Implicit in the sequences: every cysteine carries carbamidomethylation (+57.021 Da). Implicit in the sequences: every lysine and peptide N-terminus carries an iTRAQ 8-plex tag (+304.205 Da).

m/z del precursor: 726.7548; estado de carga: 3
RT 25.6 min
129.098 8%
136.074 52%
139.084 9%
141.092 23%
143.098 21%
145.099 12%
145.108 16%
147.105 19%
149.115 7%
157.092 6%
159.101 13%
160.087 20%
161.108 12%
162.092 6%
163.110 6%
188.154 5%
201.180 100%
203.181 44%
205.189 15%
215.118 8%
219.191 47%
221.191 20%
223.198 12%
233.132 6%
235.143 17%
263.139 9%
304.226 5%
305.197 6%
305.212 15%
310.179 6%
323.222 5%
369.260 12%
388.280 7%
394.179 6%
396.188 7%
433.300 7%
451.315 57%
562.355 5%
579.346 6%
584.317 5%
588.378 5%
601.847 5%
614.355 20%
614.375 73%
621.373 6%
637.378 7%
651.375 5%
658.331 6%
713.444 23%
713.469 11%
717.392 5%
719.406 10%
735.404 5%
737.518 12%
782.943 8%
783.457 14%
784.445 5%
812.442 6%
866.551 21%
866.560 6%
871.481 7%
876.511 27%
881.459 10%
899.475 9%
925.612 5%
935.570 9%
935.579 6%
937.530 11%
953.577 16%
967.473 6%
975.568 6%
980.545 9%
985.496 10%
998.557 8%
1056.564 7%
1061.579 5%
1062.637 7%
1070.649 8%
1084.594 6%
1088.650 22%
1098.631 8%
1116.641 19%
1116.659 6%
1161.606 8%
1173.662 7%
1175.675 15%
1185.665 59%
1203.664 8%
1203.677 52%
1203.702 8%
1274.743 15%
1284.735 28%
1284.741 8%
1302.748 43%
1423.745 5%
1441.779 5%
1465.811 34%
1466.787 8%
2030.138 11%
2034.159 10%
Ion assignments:
- 451.32: y1 +K
- 614.38: y2 +Y
- 713.44: y3 +V
- 876.51: y4 +Y
- 975.57: y5 +V
- 1441.78: y9
- 737.52: b1 +K
- 369.26: b1^2+
- 866.55: b2 +E
- 953.58: b3 +S
- 1116.66: b4 +Y
- 1203.68: b5 +S
- 1302.75: b6 +V
- 1465.81: b7 +Y
- 782.94: b8^2+ +V
- 1423.75: y9-H2O
- 935.58: b3-H2O
- 1098.63: b4-H2O
- 1185.67: b5-H2O
- 1284.74: b6-H2O
- 1088.65: a4
- 136.07: immonium Y
- 305.21: tag ion
Best candidate: KESYSVYVYK, 99%
Modified residues: only the fixed ones | Chemical formula: C81[13C]21H160N21[15N]3O27 | Calculated monoisotopic mass: 2177.2500 Da | Error: -3.4 ppm | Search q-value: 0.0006 | Measured neutral mass: 2177.243 Da | Order not fixed by the main ion series: none

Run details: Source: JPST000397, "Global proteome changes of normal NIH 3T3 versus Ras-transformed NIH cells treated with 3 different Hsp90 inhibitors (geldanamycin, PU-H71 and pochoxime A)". The sample was taken from Mus musculus. Sample conditions: material: cultured fibroblast cells; time: 24 h treatment; medium: DMEM with 10% fetal bovine serum; mixed in run: normal NIH-3T3 and Ras-transformed NIH-3T3 cells treated with vehicle (DMSO), geldanamycin, PU-H71 or pochoxime A. The digest was prepared with trypsin. Tandem mass spectra were obtained on TripleTOF 5600.